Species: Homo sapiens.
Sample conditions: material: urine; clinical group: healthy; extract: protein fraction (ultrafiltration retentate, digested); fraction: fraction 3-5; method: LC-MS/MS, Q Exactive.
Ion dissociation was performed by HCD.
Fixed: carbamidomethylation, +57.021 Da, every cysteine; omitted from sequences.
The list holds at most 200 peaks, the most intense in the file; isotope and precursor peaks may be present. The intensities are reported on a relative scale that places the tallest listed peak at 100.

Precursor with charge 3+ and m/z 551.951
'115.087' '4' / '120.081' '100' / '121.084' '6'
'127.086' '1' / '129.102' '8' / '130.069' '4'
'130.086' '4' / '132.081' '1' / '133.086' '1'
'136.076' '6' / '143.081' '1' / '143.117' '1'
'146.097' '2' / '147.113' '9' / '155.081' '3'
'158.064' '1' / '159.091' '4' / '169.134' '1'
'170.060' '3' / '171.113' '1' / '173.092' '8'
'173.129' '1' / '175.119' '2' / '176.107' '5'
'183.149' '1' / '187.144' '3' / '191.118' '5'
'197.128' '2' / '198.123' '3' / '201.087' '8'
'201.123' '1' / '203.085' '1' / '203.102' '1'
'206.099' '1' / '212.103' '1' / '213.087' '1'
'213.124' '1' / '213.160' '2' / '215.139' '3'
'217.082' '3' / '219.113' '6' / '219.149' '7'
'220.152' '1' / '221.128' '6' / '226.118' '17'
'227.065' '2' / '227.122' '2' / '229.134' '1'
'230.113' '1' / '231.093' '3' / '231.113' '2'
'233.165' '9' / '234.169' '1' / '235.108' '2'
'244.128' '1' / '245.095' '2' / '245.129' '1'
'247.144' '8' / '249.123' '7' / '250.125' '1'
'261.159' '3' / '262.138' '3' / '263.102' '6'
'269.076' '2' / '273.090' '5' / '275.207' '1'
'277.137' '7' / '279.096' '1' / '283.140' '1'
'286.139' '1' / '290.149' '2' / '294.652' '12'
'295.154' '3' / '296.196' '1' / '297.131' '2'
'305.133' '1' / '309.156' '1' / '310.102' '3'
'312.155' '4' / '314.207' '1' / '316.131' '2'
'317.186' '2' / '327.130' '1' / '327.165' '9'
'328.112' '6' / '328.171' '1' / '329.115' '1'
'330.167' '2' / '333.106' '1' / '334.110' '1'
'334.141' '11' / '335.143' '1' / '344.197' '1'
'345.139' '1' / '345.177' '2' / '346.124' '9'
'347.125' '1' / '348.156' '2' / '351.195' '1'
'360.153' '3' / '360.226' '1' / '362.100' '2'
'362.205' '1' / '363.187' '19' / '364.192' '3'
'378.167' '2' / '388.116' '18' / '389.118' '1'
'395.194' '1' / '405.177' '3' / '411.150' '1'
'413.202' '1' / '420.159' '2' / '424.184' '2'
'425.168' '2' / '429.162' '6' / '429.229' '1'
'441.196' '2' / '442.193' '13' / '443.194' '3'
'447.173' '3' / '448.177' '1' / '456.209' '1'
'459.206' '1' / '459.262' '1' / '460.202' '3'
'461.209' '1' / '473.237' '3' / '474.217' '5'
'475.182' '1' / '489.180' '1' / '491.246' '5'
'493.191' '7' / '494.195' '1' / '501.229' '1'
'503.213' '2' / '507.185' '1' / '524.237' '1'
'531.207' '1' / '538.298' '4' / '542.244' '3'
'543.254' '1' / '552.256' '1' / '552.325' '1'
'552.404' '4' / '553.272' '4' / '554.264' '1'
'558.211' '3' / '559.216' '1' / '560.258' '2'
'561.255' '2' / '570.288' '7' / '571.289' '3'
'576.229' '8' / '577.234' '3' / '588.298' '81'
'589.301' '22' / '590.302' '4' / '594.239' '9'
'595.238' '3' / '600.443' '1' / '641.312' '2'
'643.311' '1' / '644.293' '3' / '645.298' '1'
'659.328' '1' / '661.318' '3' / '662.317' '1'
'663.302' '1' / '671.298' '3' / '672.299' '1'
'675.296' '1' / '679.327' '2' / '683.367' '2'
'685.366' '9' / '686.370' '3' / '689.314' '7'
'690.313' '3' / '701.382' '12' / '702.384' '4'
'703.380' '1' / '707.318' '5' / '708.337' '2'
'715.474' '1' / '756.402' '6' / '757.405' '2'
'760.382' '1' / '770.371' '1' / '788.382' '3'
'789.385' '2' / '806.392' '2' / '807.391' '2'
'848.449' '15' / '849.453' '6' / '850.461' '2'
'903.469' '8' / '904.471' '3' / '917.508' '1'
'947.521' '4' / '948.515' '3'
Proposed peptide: FTEDTIVFLPQTDK
Confidence: 0.99
Mods: none
Chemical formula: C76H116N16O25
Calculated mass: 1652.8298 Da
Matched intensity: 68%
Backbone bonds with an ion: 12 of 13
Source protein: Prostaglandin-H2 D-isomerase (PTGDS, P41222)
Neutral mass: 1652.831 Da
Residues whose order the peaks leave open: F1-T2
Matched peaks: 147.11 [y_1 +K], 262.14 [y_2 +D], 363.19 [y_3 +T], 491.25 [y_4 +Q], 588.30 [y_5 +P], 294.65 [y_5(2+)], 701.38 [y_6 +L], 351.20 [y_6(2+)], 848.45 [y_7 +F], 947.52 [y_8 +V], 249.12 [b_2 +FT], 378.17 [b_3 +E], 493.19 [b_4 +D], 594.24 [b_5 +T], 707.32 [b_6 +I], 806.39 [b_7 +V], 129.10 [y_1-H2O], 130.09 [y_1-NH3], 244.13 [y_2-H2O], 345.18 [y_3-H2O], 173.09 [y_3-H2O(2+)], 473.24 [y_4-H2O], 474.22 [y_4-NH3], 570.29 [y_5-H2O], 286.14 [y_5-NH3(2+)], 683.37 [y_6-H2O], 231.11 [b_2-H2O], 360.15 [b_3-H2O], 475.18 [b_4-H2O], 576.23 [b_5-H2O], 689.31 [b_6-H2O], 788.38 [b_7-H2O], 221.13 [a_2], 679.33 [a_6], 187.14 [TI-CO internal], 197.13 [TI-H2O internal], 198.12 [PQ-CO internal], 212.10 [QT-H2O internal], 213.16 [IV internal], 215.14 [TI internal], 217.08 [DT internal], 219.15 [VF-CO internal], 226.12 [PQ internal], 230.11 [QT internal], 233.17 [FL-CO internal], 247.14 [VF internal], 261.16 [FL internal], 296.20 [TIV-H2O internal], 309.16 [PQT-H2O internal], 312.16 [DTI-H2O internal], 314.21 [TIV internal], 327.13 [QTD-H2O internal], 327.17 [PQT internal], 328.11 [TED-H2O internal], 330.17 [DTI internal], 345.14 [QTD internal], 346.12 [TED internal], 360.23 [IVF internal], 442.19 [PQTD internal], 447.17 [TEDT internal], 459.21 [EDTI internal], 120.08 [imm F], 121.08 [imm F isotope], 220.15 [VF-CO internal isotope], 227.12 [PQ internal isotope], 234.17 [FL-CO internal isotope], 250.13 [b_2 isotope], 295.15 [y_5(2+) isotope], 328.17 [PQT internal isotope], 329.12 [TED-H2O internal isotope], 347.13 [TED internal isotope], 364.19 [y_3 isotope], 443.19 [PQTD internal isotope], 448.18 [TEDT internal isotope], 494.20 [b_4 isotope], 571.29 [y_5-H2O isotope], 577.23 [b_5-H2O isotope], 589.30 [y_5 isotope], 590.30 [y_5 2nd isotope], 595.24 [b_5 isotope], 690.31 [b_6-H2O isotope], 702.38 [y_6 isotope], 789.39 [b_7-H2O isotope], 807.39 [b_7 isotope], 849.45 [y_7 isotope], 850.46 [y_7 2nd isotope]